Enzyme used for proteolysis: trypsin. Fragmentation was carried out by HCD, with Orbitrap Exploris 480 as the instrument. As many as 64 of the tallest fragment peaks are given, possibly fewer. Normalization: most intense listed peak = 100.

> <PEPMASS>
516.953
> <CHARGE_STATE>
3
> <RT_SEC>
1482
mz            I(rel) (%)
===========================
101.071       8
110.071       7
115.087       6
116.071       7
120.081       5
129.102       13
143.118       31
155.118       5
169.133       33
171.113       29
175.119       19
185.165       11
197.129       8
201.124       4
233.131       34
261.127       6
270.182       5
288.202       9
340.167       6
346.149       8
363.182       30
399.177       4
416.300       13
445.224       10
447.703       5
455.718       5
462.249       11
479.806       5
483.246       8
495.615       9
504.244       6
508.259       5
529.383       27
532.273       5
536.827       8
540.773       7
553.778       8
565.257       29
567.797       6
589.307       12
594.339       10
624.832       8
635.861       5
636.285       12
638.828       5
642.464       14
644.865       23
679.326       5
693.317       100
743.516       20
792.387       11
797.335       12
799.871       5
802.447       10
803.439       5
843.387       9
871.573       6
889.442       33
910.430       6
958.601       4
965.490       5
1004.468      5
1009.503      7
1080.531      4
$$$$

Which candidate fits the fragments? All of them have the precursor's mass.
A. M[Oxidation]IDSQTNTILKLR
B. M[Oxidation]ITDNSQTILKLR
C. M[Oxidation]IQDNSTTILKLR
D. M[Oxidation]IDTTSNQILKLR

M[Oxidation]ITDNSQTILKLR, option B. Matched b and y ions stand at 10 for A, 13 for B, 8 for C and 8 for D.

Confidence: near certain, 99%
Peak labels: 101.071 [Q immonium]; 175.119 [y1]; 197.129 [b2-64]; 233.131 [a2]; 261.127 [b2]; 288.202 [y2]; 416.300 [y3]; 479.806 [y8(2+)]; 495.615 [precursor-64(3+)]; 529.383 [y4]; 536.827 [y9(2+)]; 594.339 [y10(2+)]; 635.861 [y11-18(2+)]; 642.464 [y5]; 644.865 [y11(2+)]; 743.516 [y6]; 843.387 [b8-64]; 871.573 [y7]; 958.601 [y8]
Probably mixed in: VAVISHDDKVDPVGACVGMR [z=4] - 171.113 [b2]; 270.182 [b3]; 363.182 [y3]; 462.249 [y4]; 565.257 [y5]; 693.317 [y7]; 792.387 [y8]; 889.442 [y9]; 1004.468 [y10]